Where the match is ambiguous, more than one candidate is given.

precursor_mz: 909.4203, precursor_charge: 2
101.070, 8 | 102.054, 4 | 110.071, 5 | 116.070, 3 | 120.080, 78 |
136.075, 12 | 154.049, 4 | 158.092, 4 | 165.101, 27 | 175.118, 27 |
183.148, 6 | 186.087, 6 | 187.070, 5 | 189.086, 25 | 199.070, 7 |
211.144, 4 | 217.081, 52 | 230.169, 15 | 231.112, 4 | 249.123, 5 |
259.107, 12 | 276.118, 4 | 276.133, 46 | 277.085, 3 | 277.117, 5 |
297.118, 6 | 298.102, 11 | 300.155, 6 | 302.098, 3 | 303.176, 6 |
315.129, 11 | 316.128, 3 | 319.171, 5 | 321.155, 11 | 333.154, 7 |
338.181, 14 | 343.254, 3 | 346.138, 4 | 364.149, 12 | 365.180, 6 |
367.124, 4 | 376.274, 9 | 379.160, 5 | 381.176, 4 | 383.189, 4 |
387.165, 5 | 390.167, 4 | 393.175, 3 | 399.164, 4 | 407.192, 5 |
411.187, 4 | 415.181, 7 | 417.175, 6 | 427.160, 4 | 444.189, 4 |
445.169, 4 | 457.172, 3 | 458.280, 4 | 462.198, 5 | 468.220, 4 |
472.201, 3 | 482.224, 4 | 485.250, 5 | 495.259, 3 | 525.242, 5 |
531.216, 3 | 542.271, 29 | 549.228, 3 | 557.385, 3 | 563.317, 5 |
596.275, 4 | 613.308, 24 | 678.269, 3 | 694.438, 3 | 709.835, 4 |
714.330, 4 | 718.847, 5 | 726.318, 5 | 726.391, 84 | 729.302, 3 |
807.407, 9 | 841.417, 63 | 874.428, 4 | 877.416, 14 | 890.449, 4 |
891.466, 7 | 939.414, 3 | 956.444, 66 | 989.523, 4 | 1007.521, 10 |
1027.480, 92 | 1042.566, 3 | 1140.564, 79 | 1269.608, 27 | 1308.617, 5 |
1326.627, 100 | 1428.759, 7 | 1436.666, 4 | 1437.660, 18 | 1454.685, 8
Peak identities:
ion	m/z
imm Q	101.070
imm E	102.054
imm F	120.080
imm Y	136.075
y1-NH3	158.092
y1	175.118
QG internal	186.087
GE internal	187.070
a2	189.086
b2-H2O	199.070
b2	217.081
EF-CO internal	249.123
EF-H2O internal	259.107
FQ internal	276.133
EF internal	277.117
QGE-H2O internal	297.118
GEL internal	300.155
ADD internal	302.098
QGE internal	315.129
y2-NH3	321.155
FQG internal	333.154
y2	338.181
b3-H2O	346.138
b3	364.149
LADD internal	415.181
EFQG internal	462.198
y3-NH3	468.220
y3	485.250
y4-NH3	525.242
b5-H2O	531.216
y4	542.271
b5	549.228
y5-NH3	596.275
y5	613.308
b6	678.269
y13-H2O++	718.847
y6	726.391
y7	841.417
y8-NH3	939.414
y8	956.444
y9	1027.480
y10	1140.564
y11	1269.608
y12-H2O	1308.617
y12	1326.627
y13-H2O	1436.666
y13-NH3	1437.660
y13	1454.685
Interpretation: SEFQGELADDLAGFYR [high, 99%]
Share of listed intensity explained: 78%; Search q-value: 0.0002; Protein match: Aminopeptidase N (ANPEP, P79171); Taxon: Felis catus

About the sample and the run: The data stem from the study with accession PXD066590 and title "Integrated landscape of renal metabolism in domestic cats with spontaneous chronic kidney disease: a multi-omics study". Organism(s): Felis catus. Sample conditions: material: kidney cortex. Protease for the digest: trypsin. Spectra were acquired on Orbitrap Fusion Lumos.